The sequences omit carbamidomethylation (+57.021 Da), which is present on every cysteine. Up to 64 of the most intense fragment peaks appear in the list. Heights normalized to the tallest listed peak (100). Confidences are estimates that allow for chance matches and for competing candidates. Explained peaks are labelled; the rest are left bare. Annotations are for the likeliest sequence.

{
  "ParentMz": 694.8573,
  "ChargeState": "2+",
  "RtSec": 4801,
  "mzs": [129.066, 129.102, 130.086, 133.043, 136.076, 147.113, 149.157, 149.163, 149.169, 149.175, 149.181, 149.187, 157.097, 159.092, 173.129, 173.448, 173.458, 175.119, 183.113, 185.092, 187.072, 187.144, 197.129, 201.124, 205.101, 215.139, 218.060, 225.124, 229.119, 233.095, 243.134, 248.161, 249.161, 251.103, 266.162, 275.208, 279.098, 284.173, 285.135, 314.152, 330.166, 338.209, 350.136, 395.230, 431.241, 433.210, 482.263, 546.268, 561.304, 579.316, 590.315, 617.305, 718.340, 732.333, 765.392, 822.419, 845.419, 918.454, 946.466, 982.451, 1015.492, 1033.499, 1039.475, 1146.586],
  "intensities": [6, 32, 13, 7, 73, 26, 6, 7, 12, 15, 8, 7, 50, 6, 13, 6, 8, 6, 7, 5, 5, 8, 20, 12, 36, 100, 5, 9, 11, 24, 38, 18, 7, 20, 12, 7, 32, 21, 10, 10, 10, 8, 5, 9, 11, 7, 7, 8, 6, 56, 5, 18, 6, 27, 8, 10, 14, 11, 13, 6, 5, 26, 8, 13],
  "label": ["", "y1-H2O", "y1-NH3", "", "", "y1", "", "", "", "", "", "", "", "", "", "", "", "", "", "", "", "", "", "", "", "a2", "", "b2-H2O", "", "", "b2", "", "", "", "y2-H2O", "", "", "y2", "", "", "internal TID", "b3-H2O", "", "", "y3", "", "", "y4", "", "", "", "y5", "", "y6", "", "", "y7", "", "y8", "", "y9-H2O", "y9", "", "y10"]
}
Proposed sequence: EILSTIDADFHK (prob. 99%)
Modified residues: none
Formula: C62H97N15O21
Calculated monoisotopic mass: 1387.6983 Da
Mass error: +1.2 ppm
Bond coverage: 10 of 11
Protein's organism: Fusobacterium nucleatum
Precursor neutral mass: 1387.700 Da
Stretches of unproven order: E1-I2

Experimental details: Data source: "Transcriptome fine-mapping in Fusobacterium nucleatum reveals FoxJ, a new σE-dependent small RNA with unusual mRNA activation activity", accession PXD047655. Origin (species): Fusobacterium nucleatum subsp. nucleatum ATCC 23726. Experimental condition: strain: ATCC 23726; material: cells; genome: NZ_CP028109.1. The proteins had been digested by trypsin. Instrument: Orbitrap Fusion (fragmentation by HCD).